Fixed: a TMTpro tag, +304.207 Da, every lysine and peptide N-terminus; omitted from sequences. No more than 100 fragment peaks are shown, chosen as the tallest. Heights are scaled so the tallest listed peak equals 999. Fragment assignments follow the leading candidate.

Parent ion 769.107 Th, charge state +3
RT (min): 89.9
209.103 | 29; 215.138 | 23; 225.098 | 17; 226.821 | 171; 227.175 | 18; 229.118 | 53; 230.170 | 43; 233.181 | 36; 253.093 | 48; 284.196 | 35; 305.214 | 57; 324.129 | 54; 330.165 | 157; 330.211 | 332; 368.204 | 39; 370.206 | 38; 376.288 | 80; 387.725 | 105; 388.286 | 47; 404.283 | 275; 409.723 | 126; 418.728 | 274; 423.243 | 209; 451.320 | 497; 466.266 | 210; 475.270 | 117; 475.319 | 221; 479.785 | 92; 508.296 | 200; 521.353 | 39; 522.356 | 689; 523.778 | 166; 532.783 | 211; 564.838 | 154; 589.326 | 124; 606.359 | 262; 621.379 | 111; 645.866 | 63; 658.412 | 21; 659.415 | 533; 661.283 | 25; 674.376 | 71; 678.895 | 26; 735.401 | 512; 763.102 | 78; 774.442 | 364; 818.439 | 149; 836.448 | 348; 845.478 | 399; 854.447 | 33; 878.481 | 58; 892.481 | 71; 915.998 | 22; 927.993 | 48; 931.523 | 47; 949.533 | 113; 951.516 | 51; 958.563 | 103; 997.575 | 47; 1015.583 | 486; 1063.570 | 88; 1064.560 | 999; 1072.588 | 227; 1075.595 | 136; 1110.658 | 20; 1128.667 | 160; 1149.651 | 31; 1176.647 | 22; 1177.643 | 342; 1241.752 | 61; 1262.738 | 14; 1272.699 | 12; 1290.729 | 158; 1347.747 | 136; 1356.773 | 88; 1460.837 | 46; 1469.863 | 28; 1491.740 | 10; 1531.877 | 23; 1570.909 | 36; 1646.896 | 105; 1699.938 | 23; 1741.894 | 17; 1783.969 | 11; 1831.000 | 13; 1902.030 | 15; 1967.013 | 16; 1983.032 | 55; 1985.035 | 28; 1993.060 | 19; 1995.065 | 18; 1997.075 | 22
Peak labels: 209.103 [HA internal], 215.138 [TL internal], 225.098 [DH-CO internal], 227.175 [LL internal], 229.118 [LD internal], 253.093 [DH internal], 284.196 [LLG internal], 305.214 [intact tag], 324.129 [ADH internal], 330.165 [TLD internal], 330.211 [y3²⁺], 376.288 [a1], 387.725 [y4²⁺], 404.283 [b1], 423.243 [y5²⁺], 451.320 [y1], 475.319 [b2], 479.785 [y6²⁺], 508.296 [y7²⁺], 522.356 [y2], 564.838 [y8²⁺], 606.359 [b3], 621.379 [y9²⁺], 659.415 [y3], 678.895 [y10²⁺], 735.401 [b4], 763.102 [prec-H2O³⁺], 774.442 [y4], 818.439 [b5-H2O], 836.448 [b5], 845.478 [y5], 892.481 [b14²⁺], 915.998 [y14²⁺], 927.993 [b15²⁺], 931.523 [b6-H2O], 949.533 [b6], 951.516 [y15²⁺], 958.563 [y6], 997.575 [y7-H2O], 1015.583 [y7], 1064.560 [b7], 1110.658 [y8-H2O], 1128.667 [y8], 1149.651 [a8], 1177.643 [b8], 1241.752 [y9], 1262.738 [a9], 1290.729 [b9], 1347.747 [b10], 1356.773 [y10], 1460.837 [b11], 1469.863 [y11], 1531.877 [b12], 1570.909 [y12], 1646.896 [b13], 1699.938 [y13], 1783.969 [b14], 1831.000 [y14], 1902.030 [y15]
Candidate: VAMETLDLLGLADHAK - 99%
Modified residues: only the fixed ones; Theoretical neutral mass: 2304.3008 Da; Matched intensity: 78%; Bond coverage: 15 of 15; Protein: ABC transporter, ATP-binding protein (lolD2, Q6MIJ0); Order not shown by the fragments: none

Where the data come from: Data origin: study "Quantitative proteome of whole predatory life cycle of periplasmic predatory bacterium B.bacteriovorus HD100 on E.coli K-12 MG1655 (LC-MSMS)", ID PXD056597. Derived from Bdellovibrio bacteriovorus HD100. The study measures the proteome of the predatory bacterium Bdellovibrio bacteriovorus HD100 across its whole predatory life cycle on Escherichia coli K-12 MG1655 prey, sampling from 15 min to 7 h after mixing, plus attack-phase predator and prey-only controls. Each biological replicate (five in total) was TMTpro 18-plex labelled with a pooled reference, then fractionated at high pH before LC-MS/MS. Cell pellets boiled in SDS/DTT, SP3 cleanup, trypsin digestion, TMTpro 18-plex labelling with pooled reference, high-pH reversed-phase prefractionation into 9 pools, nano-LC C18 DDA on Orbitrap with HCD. Sample details: strain: HD100 and K-12 MG1655; material: cell pellet; genotype: wild type; medium: Ca/HEPES buffer. The digestion used trypsin. The experiment used Orbitrap Fusion Lumos as its mass spectrometer.